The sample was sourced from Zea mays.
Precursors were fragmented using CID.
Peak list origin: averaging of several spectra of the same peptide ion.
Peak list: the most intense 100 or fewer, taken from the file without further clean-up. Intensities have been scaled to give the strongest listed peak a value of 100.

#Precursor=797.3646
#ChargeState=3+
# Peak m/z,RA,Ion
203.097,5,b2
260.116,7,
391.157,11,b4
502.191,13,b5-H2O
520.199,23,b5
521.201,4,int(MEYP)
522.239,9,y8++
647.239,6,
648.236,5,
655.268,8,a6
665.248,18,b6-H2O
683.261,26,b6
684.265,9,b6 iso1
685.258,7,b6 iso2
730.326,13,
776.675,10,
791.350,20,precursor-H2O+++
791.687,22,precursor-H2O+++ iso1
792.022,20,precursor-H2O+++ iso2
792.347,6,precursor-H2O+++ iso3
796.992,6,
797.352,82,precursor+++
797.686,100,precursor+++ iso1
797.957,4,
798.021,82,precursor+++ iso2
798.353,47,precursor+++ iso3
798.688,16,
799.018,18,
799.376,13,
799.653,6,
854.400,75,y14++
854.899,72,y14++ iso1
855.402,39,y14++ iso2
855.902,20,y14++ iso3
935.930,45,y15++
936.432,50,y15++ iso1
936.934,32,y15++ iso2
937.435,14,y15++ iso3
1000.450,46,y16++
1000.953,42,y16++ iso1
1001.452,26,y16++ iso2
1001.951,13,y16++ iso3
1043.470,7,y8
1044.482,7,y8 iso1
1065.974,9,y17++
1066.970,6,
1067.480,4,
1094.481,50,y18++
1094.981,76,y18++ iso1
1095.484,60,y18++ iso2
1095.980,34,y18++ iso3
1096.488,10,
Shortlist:
1) TTGMEYPERPGQPLC[+57.0215]EYYAK	fairly high, 90%
Formula: C105H156N26O34S2
Order not fixed by the main ion series: P7-Q12, P13-K20